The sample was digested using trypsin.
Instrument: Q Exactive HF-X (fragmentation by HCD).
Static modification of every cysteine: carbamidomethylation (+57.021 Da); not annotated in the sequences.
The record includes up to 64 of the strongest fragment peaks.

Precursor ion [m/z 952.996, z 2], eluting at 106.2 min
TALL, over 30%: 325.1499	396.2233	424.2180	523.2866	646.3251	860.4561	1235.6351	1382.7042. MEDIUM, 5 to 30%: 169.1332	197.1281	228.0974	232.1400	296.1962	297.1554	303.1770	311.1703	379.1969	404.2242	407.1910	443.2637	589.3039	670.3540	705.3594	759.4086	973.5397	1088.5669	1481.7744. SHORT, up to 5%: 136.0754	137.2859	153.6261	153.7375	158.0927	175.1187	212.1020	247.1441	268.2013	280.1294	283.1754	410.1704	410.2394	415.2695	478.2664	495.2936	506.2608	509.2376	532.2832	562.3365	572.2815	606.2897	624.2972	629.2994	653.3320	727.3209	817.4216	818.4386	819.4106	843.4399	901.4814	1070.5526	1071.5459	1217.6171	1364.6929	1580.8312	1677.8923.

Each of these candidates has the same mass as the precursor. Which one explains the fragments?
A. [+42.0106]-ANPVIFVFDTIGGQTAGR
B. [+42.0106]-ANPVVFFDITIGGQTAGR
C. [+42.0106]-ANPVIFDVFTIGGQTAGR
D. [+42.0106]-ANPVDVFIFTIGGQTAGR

[+42.0106]-ANPVVFFDITIGGQTAGR, choice B. How many b and y ions does each candidate match? 15 for A, 22 for B, 15 for C and 15 for D.

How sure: confident, 99%
Explained peaks: 158.0927 = y1-NH3, 169.1332 = int PV-CO, 175.1187 = y1, 197.1281 = int PV, 212.1020 = int NP, 228.0974 = b2, 232.1400 = y2, 247.1441 = int VF, 296.1962 = int PVV, 297.1554 = a3, 303.1770 = y3, 311.1703 = int NPV, 325.1499 = b3, 396.2233 = a4, 404.2242 = y4, 407.1910 = b4-NH3, 410.1704 = int FFD, 410.2394 = int NPVV, 424.2180 = b4, 443.2637 = int PVVF, 478.2664 = y10-H2O^2+, 495.2936 = a5, 506.2608 = b5-NH3, 509.2376 = int VFFD, 523.2866 = b5, 532.2832 = y5, 572.2815 = y6-NH3, 589.3039 = y6, 629.2994 = y7-NH3, 646.3251 = y7, 653.3320 = b6-NH3, 670.3540 = b6, 705.3594 = int PVVFFD, 759.4086 = y8, 817.4216 = b7, 860.4561 = y9, 973.5397 = y10, 1070.5526 = y11-H2O, 1071.5459 = y11-NH3, 1088.5669 = y11, 1217.6171 = y12-H2O, 1235.6351 = y12, 1364.6929 = y13-H2O, 1382.7042 = y13, 1481.7744 = y14, 1580.8312 = y15, 1677.8923 = y16